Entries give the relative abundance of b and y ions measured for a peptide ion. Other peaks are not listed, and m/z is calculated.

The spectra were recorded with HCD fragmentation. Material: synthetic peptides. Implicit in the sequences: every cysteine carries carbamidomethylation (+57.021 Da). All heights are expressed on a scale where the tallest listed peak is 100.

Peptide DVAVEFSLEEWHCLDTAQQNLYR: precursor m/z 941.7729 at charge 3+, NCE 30
175.119 17 y1
215.103 91 b2
286.140 100 b3
338.182 13 y2
385.208 20 b4
451.266 3 y3
514.251 6 b5
565.309 5 y4
693.368 14 y5
759.860 23 y12^2
821.426 15 y6
852.899 15 y13^2
892.464 14 y7
917.420 3 y14^2
981.942 16 y15^2
993.511 25 y8
1038.484 16 y16^2
1082.000 28 y17^2
1108.538 26 y9
1155.534 37 y18^2
1220.055 52 y19^2
1221.622 17 y10
1269.589 22 y20^2
1305.108 17 y21^2
1305.600 20 b11
1381.653 28 y11
1518.712 15 y12

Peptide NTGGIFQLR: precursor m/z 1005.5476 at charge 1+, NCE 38
175.119 80 y1
216.098 48 b2
273.119 17 b3
288.203 14 y2
330.141 100 b4
416.262 6 y3
443.225 22 b5
563.330 10 y4
590.293 9 b6
718.352 4 b7
733.436 5 y6
790.457 11 y7

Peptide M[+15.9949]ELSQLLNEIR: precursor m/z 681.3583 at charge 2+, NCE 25
175.119 15 y1
277.085 67 b2
288.203 15 y2
390.169 69 b3
417.246 11 y3
477.201 12 b4
531.289 40 y4
543.319 3 y9^2
605.260 9 b5
644.373 50 y5
718.344 16 b6
757.457 42 y6
831.428 7 b7
885.515 31 y7
945.471 2 b8
972.547 100 y8
1074.514 5 b9
1085.631 50 y9
1187.598 3 b10
1214.674 5 y10